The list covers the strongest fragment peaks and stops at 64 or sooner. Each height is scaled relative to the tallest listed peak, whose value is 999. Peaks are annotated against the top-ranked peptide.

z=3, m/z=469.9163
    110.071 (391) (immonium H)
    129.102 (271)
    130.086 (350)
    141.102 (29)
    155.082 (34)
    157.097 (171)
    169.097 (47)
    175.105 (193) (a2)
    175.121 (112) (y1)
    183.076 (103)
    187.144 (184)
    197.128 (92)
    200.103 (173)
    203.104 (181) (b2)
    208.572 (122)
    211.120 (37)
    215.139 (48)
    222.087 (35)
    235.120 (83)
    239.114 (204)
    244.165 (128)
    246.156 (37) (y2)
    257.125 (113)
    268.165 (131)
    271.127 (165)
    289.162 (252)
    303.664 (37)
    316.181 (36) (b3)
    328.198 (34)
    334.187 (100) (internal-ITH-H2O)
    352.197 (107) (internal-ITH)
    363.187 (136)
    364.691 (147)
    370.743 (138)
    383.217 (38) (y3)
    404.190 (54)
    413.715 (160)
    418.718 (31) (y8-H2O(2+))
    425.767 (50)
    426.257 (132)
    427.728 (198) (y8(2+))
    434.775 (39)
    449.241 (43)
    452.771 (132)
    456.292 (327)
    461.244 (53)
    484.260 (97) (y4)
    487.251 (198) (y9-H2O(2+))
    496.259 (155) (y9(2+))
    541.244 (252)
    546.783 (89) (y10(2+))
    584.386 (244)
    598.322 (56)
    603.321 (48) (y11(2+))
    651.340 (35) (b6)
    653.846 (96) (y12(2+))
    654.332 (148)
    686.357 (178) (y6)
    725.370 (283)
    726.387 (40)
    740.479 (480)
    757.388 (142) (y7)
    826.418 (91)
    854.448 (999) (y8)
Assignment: TTITHPATTTHAR, firm
Mods: none | Explained intensity: 37% | Bond coverage: 11 of 12 | Residues the ladder does not order: none

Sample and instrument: The biological material was derived from Burkholderia sp. H5.7(2011). Recorded for this sample: strain: SRS-46; genome: SAMN08567954; material: cells; treatment: uranyl nitrate; dose: 1000 µM uranium; time: 1 day; medium: 4 M medium with 0.04% yeast extract. The proteins had been digested by trypsin. Which instrument? Q Exactive.